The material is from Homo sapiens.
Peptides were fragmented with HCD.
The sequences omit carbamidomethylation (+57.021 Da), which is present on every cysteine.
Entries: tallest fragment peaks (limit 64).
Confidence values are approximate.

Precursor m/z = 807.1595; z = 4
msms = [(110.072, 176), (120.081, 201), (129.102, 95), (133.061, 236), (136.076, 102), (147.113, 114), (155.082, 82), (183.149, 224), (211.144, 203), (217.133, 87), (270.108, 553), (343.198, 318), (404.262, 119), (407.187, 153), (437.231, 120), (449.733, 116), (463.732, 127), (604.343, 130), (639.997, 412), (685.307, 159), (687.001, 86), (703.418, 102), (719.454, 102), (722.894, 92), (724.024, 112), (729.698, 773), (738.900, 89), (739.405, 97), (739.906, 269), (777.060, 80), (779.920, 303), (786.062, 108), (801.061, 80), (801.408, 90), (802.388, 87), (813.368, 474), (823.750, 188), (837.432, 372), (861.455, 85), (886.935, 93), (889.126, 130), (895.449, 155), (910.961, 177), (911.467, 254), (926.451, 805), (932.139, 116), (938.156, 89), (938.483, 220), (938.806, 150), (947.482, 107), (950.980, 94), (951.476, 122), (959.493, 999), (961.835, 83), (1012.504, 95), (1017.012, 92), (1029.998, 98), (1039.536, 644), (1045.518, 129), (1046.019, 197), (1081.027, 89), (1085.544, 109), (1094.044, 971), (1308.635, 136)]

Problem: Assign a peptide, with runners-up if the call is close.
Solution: VFDHWQILPGDPFDNSSRPSQVVAETRK (0.99)

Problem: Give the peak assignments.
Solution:
y17^2	959.493
y20^2	1094.044
b7	926.451
y20^3	729.698
b8	1039.536
int PGD	270.108
b6	813.368
y17^3	639.997
y15^2	837.432
y14^2	779.920
y16^2 M+1	911.467
int LP-CO	183.149
int LP	211.144
imm F	120.081
y19^2 M+1	1046.019
y16^2	910.961
imm H	110.072
b5	685.307
b6^2	407.187
b11	1308.635
y5	604.343
y19^2	1045.518
b7^2	463.732
y17-NH3^2 M+1	951.476
y3	404.262
y1	147.113
y1-H2O	129.102
y17-NH3^2	950.980
y13^2	722.894
y18^2	1017.012
int PG	155.082

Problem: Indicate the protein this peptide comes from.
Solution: Elongation factor 2 (EEF2, P13639), residues 813 to 840.

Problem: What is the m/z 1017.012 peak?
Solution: The peak at m/z 1017.012 belongs to y18^2, i.e. the last 18 residues (DPFDNSSRPSQVVAETRK), charge 2+.

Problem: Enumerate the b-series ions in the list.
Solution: b5, b6, b7, b8 and b11.

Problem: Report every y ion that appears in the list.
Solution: y1, y3, y5, y13, y14, y15, y16, y17, y18, y19 and y20.